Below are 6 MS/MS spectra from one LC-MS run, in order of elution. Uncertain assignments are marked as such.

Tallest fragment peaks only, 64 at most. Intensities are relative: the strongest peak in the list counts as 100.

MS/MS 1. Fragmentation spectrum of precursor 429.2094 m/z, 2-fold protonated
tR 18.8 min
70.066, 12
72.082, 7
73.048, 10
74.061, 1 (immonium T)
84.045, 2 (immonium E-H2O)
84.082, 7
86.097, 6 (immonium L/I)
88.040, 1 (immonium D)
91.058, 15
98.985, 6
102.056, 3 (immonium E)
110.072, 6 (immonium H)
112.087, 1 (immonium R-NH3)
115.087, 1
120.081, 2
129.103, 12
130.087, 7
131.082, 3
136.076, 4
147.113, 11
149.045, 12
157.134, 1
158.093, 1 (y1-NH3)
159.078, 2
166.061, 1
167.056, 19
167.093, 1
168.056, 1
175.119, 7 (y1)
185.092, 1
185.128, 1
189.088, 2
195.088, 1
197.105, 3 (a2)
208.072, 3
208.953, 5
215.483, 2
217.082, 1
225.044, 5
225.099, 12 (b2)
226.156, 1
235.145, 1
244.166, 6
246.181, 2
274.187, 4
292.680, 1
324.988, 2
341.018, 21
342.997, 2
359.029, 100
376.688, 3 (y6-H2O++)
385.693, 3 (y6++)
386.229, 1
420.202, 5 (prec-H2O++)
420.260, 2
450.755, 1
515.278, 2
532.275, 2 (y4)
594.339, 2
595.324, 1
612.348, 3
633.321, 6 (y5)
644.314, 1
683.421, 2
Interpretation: SHTDLER - 50%

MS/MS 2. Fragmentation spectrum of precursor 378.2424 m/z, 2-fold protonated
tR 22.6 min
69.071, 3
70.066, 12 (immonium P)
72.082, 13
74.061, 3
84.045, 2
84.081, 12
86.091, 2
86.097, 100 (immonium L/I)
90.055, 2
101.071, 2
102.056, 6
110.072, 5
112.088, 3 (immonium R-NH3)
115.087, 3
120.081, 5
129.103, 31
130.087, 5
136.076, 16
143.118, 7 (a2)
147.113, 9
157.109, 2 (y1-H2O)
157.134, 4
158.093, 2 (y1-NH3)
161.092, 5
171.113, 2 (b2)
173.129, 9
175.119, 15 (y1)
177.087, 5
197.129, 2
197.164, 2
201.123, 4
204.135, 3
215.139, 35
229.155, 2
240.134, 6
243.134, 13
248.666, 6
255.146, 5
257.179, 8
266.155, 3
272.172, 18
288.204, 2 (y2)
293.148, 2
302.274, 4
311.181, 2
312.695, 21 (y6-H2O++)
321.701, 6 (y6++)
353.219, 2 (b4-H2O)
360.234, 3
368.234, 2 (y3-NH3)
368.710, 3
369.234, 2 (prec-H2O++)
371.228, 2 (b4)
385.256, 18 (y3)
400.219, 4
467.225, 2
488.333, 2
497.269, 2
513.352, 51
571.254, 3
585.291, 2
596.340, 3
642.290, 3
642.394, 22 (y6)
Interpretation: LGLSPLR - 35% / LVGTPIR - 15%
The evidence is split between these peptides.

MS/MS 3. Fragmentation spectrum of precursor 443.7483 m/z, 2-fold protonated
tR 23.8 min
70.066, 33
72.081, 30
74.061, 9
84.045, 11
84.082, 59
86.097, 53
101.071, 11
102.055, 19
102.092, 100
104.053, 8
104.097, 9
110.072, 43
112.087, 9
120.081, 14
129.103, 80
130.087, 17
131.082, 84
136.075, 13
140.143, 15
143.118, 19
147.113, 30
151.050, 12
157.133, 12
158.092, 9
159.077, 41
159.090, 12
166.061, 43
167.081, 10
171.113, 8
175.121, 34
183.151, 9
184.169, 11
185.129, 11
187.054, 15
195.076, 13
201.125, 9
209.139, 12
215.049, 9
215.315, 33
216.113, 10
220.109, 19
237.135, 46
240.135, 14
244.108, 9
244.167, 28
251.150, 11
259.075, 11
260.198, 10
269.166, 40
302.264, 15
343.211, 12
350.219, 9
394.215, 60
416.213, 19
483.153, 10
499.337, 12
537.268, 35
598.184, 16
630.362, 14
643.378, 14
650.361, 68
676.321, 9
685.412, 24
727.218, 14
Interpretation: unidentified

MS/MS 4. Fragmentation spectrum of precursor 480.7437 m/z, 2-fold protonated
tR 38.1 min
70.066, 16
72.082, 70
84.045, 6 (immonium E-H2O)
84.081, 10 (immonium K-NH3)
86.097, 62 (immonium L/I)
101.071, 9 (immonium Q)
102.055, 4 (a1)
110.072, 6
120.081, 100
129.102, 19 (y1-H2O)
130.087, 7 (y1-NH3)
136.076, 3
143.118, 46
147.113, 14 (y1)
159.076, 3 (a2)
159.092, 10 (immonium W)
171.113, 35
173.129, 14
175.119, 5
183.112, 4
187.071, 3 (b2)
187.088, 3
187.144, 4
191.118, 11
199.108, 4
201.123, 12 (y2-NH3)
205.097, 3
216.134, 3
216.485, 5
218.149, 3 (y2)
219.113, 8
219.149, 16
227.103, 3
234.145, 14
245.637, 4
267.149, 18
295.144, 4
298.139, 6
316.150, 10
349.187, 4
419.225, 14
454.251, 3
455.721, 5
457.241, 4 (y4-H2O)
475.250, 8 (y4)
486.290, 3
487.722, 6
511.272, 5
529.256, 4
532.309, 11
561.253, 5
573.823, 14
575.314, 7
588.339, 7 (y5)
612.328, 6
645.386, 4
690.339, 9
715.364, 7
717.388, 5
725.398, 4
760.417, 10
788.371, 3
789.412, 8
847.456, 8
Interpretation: EGWIEQAK - 80%

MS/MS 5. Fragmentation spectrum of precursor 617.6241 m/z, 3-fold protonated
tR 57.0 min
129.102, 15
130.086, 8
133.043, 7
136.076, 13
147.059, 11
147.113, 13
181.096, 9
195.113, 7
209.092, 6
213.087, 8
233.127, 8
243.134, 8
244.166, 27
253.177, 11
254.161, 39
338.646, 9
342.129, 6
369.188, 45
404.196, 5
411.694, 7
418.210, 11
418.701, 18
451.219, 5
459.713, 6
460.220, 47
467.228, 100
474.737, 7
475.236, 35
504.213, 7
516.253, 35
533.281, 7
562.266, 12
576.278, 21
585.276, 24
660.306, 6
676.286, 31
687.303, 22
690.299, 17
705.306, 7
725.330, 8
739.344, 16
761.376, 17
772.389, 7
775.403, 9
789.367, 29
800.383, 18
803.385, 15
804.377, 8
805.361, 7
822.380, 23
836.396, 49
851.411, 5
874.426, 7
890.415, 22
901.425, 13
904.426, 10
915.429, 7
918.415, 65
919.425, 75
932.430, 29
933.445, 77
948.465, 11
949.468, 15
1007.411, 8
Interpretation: no reliable match

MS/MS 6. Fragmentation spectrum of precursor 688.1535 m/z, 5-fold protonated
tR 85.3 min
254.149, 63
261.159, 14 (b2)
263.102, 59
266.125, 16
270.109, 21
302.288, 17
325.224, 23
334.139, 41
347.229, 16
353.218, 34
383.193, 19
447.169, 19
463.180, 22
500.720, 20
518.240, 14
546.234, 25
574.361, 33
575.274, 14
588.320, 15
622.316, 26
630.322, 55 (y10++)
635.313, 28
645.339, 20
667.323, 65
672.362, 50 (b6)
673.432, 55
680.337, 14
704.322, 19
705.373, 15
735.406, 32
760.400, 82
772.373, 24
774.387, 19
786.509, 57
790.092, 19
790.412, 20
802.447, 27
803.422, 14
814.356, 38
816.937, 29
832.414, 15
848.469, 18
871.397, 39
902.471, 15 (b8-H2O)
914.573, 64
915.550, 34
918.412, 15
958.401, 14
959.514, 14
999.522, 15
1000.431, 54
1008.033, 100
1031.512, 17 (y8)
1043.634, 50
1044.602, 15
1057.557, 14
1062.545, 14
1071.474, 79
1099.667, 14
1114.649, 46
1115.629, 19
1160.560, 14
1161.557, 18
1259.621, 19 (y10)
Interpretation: LFPGKETFILDFINDAQDILDSFLPYYNK - 30%

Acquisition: Proteolysis was carried out with trypsin. The instrument in this experiment was Q Exactive HF-X; ions were fragmented by HCD.